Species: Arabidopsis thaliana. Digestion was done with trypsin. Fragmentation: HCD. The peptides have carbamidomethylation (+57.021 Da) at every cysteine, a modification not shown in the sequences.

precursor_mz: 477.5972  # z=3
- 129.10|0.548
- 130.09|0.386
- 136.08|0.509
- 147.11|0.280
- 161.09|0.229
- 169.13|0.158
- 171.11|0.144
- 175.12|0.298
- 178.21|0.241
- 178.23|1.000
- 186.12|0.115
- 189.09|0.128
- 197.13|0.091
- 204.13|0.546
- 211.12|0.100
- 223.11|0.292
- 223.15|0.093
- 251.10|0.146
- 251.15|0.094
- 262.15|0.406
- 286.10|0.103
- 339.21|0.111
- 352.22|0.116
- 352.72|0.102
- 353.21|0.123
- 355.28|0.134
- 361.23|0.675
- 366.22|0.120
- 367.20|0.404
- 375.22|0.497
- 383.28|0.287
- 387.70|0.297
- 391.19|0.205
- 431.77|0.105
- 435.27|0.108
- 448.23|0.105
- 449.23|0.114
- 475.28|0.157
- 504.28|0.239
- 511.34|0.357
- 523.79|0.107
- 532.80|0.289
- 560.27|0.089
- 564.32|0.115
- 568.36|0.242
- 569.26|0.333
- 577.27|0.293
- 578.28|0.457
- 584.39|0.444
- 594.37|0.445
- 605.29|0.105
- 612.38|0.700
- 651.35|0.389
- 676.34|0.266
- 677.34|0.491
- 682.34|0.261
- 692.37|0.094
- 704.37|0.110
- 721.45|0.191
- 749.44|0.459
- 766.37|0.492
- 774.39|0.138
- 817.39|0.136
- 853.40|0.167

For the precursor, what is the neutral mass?
The m/z less the proton mass (1.00728), all multiplied by 3, is 1429.770 Da.

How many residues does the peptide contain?
Number of residues: 12.

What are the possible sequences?
RLIQTHISDYGK
Estimated confidence: 99%

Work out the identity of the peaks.
b5 = 612.38, y1-H2O = 129.10, y2 = 204.13, immonium Y = 136.08, b6++ = 375.22, b6 = 749.44, b5-H2O = 594.37, a5 = 584.39, y3 = 367.20, y1-NH3 = 130.09, b4 = 511.34, y5 = 569.26, b9++ = 532.80, b3 = 383.28, y1 = 147.11, y6 = 682.34, a6 = 721.45, b8++ = 475.28, a3 = 355.28, b6-H2O++ = 366.22, y2-H2O = 186.12, b9-H2O++ = 523.79, b7++ = 431.77

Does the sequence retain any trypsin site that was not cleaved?
The count is 1, after R1.

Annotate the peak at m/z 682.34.
What appears at m/z 682.34 is y6, namely the last 6 residues (ISDYGK), charge 1+.

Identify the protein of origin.
Pre-mRNA-processing factor 19 homolog 1 (PRP19A, Q94BR4), residues 26 to 37 (other genes whose proteins hold it: 3).